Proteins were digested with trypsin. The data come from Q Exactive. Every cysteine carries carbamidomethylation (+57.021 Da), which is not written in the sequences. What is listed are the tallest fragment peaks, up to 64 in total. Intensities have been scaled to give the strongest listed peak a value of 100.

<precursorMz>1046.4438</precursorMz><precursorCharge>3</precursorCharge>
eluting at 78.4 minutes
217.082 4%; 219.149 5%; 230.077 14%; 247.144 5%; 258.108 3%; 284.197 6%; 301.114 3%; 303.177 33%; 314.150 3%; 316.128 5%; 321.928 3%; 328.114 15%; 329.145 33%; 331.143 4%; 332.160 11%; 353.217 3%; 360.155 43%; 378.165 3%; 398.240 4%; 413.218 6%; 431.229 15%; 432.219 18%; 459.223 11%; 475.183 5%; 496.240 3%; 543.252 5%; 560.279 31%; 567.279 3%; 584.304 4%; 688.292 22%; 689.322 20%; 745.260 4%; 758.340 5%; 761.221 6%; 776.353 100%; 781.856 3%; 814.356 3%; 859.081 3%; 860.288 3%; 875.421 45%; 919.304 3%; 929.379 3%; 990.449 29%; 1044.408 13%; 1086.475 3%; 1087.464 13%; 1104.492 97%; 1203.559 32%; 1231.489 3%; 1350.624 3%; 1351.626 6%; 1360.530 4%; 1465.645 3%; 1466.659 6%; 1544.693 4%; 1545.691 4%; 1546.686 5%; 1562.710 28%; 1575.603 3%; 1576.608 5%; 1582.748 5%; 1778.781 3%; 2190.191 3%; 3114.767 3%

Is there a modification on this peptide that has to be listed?
Modifications to report: none.

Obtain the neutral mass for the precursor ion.
M = (m/z − 1.00728) × 3 = 3136.310 Da.

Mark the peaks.
int TD	217.082
int FV-CO	219.149
int ND	230.077
int FV	247.144
int EQ	258.108
b3	284.197
int NDA	301.114
y2	303.177
int WE	316.128
int DPD	328.114
int VND	329.145
int PDF	360.155
b4	398.240
y3	432.219
int PDFV	459.223
int DPDF	475.183
b5-NH3	496.240
y4-NH3	543.252
y4	560.279
b6-NH3	567.279
b6	584.304
int PDFVND	688.292
y5	689.322
y6-H2O	758.340
y6	776.353
y13^2	781.856
b8	814.356
y7	875.421
b9	929.379
y8	990.449
b10	1044.408
y9-H2O	1086.475
y9-NH3	1087.464
y9	1104.492
y10	1203.559
y11	1350.624
y12	1465.645
y12 iso1	1466.659
y13-H2O	1544.693
y13-NH3	1545.691
y13-NH3 iso1	1546.686
y13	1562.710
b14	1575.603
b14 iso1	1576.608
y15	1778.781

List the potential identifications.
AIVNDADDDDWETDPDFVNDVSEQEQR
Confidence: very strong
Other possibilities: none

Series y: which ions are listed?
y2, y3, y4, y5, y6, y7, y8, y9, y10, y11, y12, y13 and y15.

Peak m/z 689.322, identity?
m/z 689.322 is identified as y5, representing the last 5 residues (EQEQR), charge 1+.

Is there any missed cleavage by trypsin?
Zero missed sites.

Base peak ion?
The peak at m/z 776.353 is assigned to y6, which represents the last 6 residues (SEQEQR), charge 1+.